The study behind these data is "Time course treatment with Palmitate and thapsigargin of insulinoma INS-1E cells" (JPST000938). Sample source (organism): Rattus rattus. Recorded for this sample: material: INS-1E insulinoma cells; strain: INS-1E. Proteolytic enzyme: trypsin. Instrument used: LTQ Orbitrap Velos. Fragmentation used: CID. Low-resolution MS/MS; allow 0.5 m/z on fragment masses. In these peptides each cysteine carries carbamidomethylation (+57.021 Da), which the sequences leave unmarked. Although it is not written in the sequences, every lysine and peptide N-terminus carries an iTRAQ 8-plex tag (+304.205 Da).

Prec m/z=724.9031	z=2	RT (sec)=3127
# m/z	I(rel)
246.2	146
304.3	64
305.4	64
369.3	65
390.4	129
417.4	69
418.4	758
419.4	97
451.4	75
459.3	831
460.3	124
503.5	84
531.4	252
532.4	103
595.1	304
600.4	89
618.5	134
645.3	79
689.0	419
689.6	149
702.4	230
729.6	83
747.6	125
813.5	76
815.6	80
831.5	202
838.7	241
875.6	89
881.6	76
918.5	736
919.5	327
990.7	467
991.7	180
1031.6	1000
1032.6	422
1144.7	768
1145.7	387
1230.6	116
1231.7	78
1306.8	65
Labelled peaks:
246.2	y(2)
390.4	a(1)
418.4	b(1)
419.4	b(1) M+1
459.3	y(4)
460.3	y(4) M+1
503.5	a(2)
531.4	b(2)
532.4	b(2) M+1
600.4	b(3)-H2O
618.5	b(3)
645.3	y(6)
702.4	y(7)
729.6	b(4)-H2O
747.6	b(4)
813.5	y(8)-H2O
831.5	y(8)
875.6	b(6)
918.5	y(9)
919.5	y(9) M+1
990.7	b(7)
991.7	b(7) M+1
1031.6	y(10)
1032.6	y(10) M+1
Sequences that fit: {"LLSEGADVNAR": "99%"}
Formula: C54[13C]7H105N18[15N]O21; Share of listed intensity explained: 69%; Bonds covered: 8 of 10; Precursor neutral mass: 1447.792 Da; Stretches of unproven order: V8-N9, A10-R11